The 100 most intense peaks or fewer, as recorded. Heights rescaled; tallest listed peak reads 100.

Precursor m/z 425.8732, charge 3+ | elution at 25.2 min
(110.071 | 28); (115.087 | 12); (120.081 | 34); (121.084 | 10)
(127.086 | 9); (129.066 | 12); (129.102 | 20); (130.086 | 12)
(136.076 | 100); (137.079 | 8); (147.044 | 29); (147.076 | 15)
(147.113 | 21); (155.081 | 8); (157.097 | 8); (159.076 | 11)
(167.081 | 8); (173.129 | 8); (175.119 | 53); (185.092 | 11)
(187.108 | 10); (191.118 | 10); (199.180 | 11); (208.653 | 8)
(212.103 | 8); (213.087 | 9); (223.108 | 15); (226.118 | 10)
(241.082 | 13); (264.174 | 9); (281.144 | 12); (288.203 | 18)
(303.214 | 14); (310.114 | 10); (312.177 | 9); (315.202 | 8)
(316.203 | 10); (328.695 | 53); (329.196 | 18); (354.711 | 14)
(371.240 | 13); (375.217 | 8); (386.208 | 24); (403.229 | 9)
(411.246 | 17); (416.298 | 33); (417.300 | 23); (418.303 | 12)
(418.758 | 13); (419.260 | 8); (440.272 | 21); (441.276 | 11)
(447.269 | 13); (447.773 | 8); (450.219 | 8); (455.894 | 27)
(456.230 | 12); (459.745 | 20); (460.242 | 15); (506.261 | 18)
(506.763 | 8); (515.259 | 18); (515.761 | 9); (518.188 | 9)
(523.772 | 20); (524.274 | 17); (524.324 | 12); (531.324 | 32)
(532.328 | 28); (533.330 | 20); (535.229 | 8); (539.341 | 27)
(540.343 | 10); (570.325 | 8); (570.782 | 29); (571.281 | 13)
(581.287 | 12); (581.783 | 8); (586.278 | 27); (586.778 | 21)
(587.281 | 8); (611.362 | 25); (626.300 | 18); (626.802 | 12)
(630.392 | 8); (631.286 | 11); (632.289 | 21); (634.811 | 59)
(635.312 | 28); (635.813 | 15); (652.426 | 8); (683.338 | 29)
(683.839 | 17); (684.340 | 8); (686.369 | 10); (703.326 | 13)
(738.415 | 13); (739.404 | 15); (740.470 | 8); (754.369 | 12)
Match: NDQFDERPVR
Match probability: 99%
Close rivals: none in contention
Mods: none; Calculated monoisotopic mass: 1274.6004 Da; Intensity explained: 20%; Cleavages seen: 8 of 9; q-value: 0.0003; Precursor neutral mass: 1274.598 Da; Residues whose order the peaks leave open: P8-V9
Identified fragments: imm F (120.081) | imm F iso1 (121.084) | y1 (175.119) | y4++ (264.174) | y5++ (328.695) | y5++ iso1 (329.196) | y3 (371.240) | y6++ (386.208) | y7++ (459.745) | y7++ iso1 (460.242) | y8-NH3++ (515.259) | y8-NH3++ iso1 (515.761) | y8++ (523.772) | y8++ iso1 (524.274) | y9++ (581.287) | y9++ iso1 (581.783)

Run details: The analysed material came from Mus musculus. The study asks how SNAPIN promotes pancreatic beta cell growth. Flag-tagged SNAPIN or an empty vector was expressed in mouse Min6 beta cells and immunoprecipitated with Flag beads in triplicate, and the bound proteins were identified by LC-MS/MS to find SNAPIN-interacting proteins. Recorded for this sample: strain: Min6; material: pancreatic beta cell line cells; treatment: anti-Flag pull-down; extract: Flag immunoprecipitation eluate. Digestion protease: trypsin. MS instrument: Orbitrap Fusion Lumos | fragmentation: HCD.